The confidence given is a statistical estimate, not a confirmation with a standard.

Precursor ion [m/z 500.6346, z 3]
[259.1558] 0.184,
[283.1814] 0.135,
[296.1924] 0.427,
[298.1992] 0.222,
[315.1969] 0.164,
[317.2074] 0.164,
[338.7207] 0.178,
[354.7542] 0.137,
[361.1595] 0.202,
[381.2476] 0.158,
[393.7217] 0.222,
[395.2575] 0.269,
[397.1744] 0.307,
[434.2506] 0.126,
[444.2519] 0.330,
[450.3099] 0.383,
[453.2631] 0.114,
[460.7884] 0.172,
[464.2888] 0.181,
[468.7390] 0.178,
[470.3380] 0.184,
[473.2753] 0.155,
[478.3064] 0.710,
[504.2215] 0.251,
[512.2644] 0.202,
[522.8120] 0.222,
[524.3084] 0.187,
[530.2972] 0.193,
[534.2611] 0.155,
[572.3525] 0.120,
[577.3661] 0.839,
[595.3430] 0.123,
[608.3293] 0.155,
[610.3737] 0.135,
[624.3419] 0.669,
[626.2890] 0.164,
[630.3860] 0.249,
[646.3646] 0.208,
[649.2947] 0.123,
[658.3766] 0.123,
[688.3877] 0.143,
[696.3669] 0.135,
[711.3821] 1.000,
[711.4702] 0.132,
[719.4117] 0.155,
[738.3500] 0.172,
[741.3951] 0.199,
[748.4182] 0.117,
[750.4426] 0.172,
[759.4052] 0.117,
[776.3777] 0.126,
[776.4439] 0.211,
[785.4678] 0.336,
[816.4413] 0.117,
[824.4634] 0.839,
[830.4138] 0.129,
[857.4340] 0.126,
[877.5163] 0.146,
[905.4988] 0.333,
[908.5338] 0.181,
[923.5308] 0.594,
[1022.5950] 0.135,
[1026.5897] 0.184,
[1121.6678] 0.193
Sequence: PAIPVVVLSTAHPAK (prob. 99%)
Calculated mass: 1498.8871 Da
Precursor error: -3.4 ppm
Matched intensity: 38%
Neutral mass: 1498.882 Da
Order not shown by the fragments: P1-P4, T10-H12, P13-K15
Ions assigned: 315.20 = y3, 624.34 = y6, 711.38 = y7, 824.46 = y8, 923.53 = y9, 1022.60 = y10, 1121.67 = y11, 478.31 = b5, 577.37 = b6, 434.25 = y4-H2O, 453.26 = y9-H2O++, 450.31 = a5, 381.25 = int(AIPV)

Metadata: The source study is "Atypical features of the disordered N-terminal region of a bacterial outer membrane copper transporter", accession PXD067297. Source species: Caulobacter vibrioides NA1000. Sample details: strain: NA1000; medium: PYE. Digestion protease: trypsin. Data acquired on timsTOF Pro.